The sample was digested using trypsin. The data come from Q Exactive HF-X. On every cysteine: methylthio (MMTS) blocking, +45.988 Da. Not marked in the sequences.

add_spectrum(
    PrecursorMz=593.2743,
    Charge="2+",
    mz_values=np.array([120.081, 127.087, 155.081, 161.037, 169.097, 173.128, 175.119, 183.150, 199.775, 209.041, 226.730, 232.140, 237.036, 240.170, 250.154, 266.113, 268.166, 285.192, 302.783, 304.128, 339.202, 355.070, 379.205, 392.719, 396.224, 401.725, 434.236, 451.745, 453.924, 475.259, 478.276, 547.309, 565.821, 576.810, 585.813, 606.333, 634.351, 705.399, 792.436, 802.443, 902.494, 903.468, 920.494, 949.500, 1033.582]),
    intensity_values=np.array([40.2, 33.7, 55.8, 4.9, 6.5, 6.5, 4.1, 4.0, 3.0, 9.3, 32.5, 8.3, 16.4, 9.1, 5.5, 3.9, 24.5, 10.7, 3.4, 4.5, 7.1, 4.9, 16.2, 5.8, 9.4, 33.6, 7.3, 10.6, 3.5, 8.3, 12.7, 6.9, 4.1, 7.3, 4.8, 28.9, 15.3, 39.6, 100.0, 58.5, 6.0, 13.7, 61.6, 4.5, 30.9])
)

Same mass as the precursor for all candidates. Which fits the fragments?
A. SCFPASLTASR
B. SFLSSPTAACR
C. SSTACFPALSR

A = SCFPASLTASR. Ion matches (b and y): 7 for A, 1 for B and 1 for C.

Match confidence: confident, 99%
Annotation:
- 120.081: imm(F)
- 175.119: y1
- 209.041: a2
- 237.036: b2
- 392.719: y8-H2O 2+
- 401.725: y8 2+
- 434.236: y4
- 475.259: y9 2+
- 634.351: y6
- 802.443: y8